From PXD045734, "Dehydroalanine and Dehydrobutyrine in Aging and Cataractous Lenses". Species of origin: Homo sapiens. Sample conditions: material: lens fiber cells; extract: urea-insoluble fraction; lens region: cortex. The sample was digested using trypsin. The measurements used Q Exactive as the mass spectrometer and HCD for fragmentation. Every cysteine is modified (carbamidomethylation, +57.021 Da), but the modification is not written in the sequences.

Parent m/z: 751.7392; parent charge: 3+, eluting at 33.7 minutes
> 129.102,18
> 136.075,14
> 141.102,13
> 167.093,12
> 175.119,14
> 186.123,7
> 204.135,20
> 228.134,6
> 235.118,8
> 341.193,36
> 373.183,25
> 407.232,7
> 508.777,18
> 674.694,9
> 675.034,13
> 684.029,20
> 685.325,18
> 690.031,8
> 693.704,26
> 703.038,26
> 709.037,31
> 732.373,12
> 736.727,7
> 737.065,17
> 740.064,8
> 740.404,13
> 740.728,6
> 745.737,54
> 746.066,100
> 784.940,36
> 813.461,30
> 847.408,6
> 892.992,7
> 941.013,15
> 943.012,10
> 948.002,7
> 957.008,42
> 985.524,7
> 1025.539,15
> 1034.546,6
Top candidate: no confident match
Neutral mass: 2252.196 Da